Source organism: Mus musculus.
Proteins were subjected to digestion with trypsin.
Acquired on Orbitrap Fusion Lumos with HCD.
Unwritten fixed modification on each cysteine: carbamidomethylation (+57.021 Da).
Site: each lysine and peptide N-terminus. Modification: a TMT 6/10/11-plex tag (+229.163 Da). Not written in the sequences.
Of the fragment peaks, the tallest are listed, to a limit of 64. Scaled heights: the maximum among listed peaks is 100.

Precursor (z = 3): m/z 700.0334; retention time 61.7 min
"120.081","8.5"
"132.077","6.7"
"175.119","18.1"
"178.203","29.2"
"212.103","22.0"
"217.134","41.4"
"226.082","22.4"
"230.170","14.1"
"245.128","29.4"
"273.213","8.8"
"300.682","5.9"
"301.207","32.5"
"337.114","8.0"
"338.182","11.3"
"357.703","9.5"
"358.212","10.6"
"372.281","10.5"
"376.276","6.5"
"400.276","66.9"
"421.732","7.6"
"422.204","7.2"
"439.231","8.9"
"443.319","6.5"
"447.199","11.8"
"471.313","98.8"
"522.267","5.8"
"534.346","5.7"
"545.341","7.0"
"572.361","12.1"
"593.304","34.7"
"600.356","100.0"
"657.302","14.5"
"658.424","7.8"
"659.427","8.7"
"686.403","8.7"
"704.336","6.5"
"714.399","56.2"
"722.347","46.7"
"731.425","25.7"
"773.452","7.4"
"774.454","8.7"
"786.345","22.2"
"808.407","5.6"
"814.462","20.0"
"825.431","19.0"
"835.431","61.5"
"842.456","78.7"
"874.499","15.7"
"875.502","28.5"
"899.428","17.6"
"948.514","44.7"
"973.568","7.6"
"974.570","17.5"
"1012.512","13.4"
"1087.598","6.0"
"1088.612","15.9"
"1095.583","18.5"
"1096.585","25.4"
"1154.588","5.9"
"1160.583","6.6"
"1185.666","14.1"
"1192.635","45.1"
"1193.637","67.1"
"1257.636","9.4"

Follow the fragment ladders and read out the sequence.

A neutral mass of 2097.078 Da follows from the precursor at m/z 700.0334 with charge 3+.

y series, C-terminal end first, starting from the mass of water plus a proton (19.018):
y1 175.119: +156.101 = R
y2 338.182: +163.063 = Y
y3 439.231: +101.049 = T
y5 657.302: +218.071 = maybe A + M(+15.99), or M + S; order not shown
y6 786.345: +129.043 = E
y7 899.428: +113.083 = L/I
y8 1012.512: +113.084 = L/I
What is left from the last y ion to MH+: 1085.57 = residues not identified by this step

Stepping through the b ions from the N-terminus, beginning from a proton (1.007):
b1 301.207: +300.200 = A with the terminal +229.16
b2 400.276: +99.069 = V
b3 471.313: +71.037 = A
b4 600.356: +129.043 = E
b5 714.399: +114.043 = N
b6 842.456: +128.057 = Q

The complement of y 1012.512 lies 244.12 from b 842.456: maybe F + P, or L/I + M; order not shown

Combined: AVAENQ[244.12]LLE[218.071]TYR. These steps give only the mass of each gap. L stands for leucine or isoleucine, which have the same mass.

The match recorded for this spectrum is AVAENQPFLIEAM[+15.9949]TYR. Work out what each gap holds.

244.12 = PF (calculated 244.121)
218.071 = AM[+15.9949] (calculated 218.073)
Calculated mass 2097.077 Da; observed 2097.078 Da.

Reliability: confident, 99%
Peak annotations: 600.36 = b4, 471.31 = b3, 842.46 = b6, 400.28 = b2, 835.43 = y7-CH4SO, 714.40 = b5, 722.35 = y6-CH4SO, 1192.64 = y10-CH4SO, 948.51 = y8-CH4SO, 217.13 = int(PF-CO), 593.30 = y5-CH4SO, 301.21 = b1, 245.13 = int(PF), 786.35 = y6, 814.46 = a6, 825.43 = b6-NH3, 1095.58 = y9-CH4SO, 175.12 = y1, 899.43 = y7, 657.30 = y5, 230.17 = whole tag, 1012.51 = y8, 572.36 = a4, 338.18 = y2, 358.21 = int(PFL), 372.28 = a2, 439.23 = y3, 273.21 = a1, 686.40 = a5, 120.08 = imm. F, 422.20 = y3-NH3, 443.32 = a3, 522.27 = y4-CH4SO